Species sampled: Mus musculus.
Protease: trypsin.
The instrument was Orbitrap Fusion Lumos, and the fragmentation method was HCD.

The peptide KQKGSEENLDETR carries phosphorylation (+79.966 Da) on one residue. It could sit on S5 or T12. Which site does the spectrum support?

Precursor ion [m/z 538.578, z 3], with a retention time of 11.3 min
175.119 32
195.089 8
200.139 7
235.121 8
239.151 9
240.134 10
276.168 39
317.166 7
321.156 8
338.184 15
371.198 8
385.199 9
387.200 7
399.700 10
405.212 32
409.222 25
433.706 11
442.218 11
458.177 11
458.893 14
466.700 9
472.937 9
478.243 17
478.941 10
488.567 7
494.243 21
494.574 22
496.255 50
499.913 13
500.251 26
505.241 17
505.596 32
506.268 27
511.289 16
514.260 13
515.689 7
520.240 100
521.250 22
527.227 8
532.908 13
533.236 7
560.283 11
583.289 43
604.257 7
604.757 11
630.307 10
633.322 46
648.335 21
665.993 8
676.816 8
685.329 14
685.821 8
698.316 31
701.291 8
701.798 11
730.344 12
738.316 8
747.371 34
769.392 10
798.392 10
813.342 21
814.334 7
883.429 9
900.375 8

The site is S5, that is, KQKGS[Phospho]EENLDETR. The site that agrees with y(2) at 276.168, y(4) at 520.240 and y(5) at 633.322 is S5 and not T12.

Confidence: confident, 99%
Ions assigned: 175.119 -> y(1) | 276.168 -> y(2) | 405.212 -> y(3) | 520.240 -> y(4) | 633.322 -> y(5) | 317.166 -> y(5)²⁺ | 747.371 -> y(6) | 738.316 -> b(6) | 387.200 -> y(3)-H2O | 730.344 -> y(6)-NH3 | 630.307 -> y(11)-H3PO4²⁺ | 239.151 -> b(2)-H2O | 240.134 -> b(2)-NH3 | 769.392 -> b(7)-H3PO4 | 385.199 -> b(7)-H3PO4²⁺ | 883.429 -> b(8)-H3PO4 | 442.218 -> b(8)-H3PO4²⁺ | 532.908 -> p-NH3³⁺